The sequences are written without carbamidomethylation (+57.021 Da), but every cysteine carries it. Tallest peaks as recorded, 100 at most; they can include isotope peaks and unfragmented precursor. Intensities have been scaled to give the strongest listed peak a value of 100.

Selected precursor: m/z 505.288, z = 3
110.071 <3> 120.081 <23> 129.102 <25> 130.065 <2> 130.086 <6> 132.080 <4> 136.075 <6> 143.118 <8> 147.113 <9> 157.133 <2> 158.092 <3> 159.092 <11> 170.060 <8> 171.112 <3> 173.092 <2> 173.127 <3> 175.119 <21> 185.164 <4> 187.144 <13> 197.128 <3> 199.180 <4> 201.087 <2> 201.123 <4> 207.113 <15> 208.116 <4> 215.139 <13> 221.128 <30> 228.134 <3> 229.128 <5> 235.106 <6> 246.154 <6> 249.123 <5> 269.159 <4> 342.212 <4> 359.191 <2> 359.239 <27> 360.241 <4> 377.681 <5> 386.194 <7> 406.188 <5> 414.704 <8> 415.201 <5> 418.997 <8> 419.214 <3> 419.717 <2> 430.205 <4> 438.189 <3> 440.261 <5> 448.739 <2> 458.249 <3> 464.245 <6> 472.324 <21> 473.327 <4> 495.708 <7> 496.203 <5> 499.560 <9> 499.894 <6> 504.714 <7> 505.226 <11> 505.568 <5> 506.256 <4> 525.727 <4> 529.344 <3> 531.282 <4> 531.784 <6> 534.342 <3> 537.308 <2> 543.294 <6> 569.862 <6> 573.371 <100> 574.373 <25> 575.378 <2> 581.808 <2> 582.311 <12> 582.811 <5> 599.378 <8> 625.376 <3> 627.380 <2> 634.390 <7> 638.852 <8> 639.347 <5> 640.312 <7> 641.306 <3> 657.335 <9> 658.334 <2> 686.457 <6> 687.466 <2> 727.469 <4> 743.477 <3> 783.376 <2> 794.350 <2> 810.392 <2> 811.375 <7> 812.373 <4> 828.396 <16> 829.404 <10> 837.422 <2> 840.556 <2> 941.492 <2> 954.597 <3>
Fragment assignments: 143.118 (GI-CO internal); 158.092 (b2++); 159.092 (imm(W)); 171.112 (GI internal); 175.119 (y1); 187.144 (IT-CO internal); 197.128 (IT-H2O internal); 215.139 (IT internal); 228.134 (LN internal); 229.128 (y2-NH3); 246.154 (y2); 342.212 (y3-NH3); 359.239 (y3); 360.241 (y3 M+1); 377.681 (b6-NH3++); 386.194 (b6++); 406.188 (b7-NH3++); 414.704 (b7++); 430.205 (b3); 472.324 (y4); 473.327 (y4 M+1); 543.294 (b4); 573.371 (y5); 574.373 (y5 M+1); 575.378 (y5 M+2); 640.312 (b5-NH3); 657.335 (b5); 658.334 (b5 M+1); 686.457 (y6); 687.466 (y6 M+1); 743.477 (y7); 810.392 (b7-H2O); 811.375 (b7-NH3); 812.373 (b7-NH3 M+1); 828.396 (b7); 829.404 (b7 M+1); 941.492 (b8)
Top hit: KWDLNNGITLIAR (prob. 99%)
Mods: none
Calculated mass: 1512.8413 Da
Explained intensity: 51%
Bond coverage: 11 of 12
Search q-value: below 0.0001
Residues the ladder does not order: K1-W2

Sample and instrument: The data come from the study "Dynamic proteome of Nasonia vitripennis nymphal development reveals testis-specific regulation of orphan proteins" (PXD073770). Sample species: Nasonia vitripennis. The proteins had been digested by trypsin. Spectra were acquired on Q Exactive HF.